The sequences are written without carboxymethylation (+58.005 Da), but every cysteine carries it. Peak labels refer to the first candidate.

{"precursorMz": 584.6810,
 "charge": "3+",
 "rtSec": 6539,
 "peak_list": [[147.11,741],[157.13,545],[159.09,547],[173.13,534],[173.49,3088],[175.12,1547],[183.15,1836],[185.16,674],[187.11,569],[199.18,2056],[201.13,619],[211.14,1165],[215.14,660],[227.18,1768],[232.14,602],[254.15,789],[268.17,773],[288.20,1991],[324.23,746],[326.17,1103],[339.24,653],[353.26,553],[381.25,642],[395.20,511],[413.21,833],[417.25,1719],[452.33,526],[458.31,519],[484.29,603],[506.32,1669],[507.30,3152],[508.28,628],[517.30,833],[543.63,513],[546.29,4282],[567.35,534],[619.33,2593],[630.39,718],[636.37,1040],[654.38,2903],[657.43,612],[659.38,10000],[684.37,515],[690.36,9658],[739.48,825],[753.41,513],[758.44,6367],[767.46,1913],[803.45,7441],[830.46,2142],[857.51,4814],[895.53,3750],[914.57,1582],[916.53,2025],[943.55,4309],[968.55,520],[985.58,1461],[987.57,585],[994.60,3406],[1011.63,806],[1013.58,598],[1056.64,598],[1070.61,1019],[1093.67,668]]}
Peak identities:
m/z 173.13: internal SI-CO
m/z 175.12: y1+
m/z 201.13: internal SI
m/z 211.14: b4-NH3++
m/z 288.20: y2+
m/z 326.17: internal PVE
m/z 339.24: b3+
m/z 413.21: internal PVES
m/z 417.25: y3+
m/z 484.29: y8-H2O++
m/z 546.29: y4+
m/z 567.35: b5+
m/z 636.37: b6-H2O+
m/z 659.38: y5+
m/z 758.44: y6+
m/z 767.46: b7+
m/z 857.51: y7+
m/z 895.53: b8+
m/z 968.55: y8-NH3+
m/z 985.58: y8+
m/z 994.60: b9+
m/z 1093.67: b10+
Peptide call: KLPVESIQVVLEELR (99%)
Modified residues: none | Monoisotopic mass: 1751.0193 Da | Precursor mass error: +1.1 ppm | Bond coverage: 10 of 14 | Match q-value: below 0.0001 | Measured neutral mass: 1751.021 Da

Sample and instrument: Source species: Sus scrofa. Recorded for this sample: material: vocal fold; treatment: decellularized. Enzyme: trypsin. The measurements were made on Orbitrap Fusion.